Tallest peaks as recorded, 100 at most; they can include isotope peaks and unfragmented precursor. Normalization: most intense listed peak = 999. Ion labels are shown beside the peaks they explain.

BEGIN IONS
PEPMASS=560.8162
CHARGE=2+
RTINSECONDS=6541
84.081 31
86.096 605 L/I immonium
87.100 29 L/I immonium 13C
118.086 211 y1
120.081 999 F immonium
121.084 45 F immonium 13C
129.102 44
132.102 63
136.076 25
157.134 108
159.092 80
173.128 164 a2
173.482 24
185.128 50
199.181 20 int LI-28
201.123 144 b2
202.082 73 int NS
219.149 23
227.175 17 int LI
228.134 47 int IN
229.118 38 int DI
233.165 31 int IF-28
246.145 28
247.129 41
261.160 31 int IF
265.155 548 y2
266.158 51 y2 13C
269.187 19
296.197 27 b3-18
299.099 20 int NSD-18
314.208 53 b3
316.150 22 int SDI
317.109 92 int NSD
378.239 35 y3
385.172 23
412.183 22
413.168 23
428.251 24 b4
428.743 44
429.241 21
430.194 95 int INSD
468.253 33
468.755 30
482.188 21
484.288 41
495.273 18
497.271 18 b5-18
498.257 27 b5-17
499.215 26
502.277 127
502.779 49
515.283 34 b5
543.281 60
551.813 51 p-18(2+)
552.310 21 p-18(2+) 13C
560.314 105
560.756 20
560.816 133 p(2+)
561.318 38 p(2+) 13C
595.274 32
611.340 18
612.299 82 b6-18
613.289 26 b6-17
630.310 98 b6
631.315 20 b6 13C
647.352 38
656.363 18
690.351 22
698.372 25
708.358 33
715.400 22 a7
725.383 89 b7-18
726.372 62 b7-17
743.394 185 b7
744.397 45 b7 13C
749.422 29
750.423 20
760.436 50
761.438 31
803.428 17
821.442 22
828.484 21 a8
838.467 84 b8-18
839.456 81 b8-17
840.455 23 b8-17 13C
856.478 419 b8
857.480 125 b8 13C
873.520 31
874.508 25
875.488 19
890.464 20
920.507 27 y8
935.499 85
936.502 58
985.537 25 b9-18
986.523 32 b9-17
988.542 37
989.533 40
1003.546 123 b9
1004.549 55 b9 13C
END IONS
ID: SLINSDIIFV - secure, 99%
Mods: none; Elemental formula: C52H85N11O16; Bonds covered: 8 of 9; Protein: Anoctamin-4 (ANO4, Q32M45); Position in protein: 154-163

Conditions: Sample source (organism): Homo sapiens. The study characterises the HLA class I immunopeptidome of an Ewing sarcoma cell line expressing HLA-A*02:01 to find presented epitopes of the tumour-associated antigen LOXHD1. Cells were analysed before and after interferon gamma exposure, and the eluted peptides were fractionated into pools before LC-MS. The sample: run type: fraction series; strain: SK-N-MC expressing HLA-A*02:01; material: cells; health: Ewing sarcoma; treatment: interferon gamma; dose: 100 IU/mL; time: 24 h; extract: HLA class I peptides (bb7.2 immunoprecipitation); fraction: 8. A protease was not used on the sample before the peptides were measured. Measured on Orbitrap Fusion (HCD).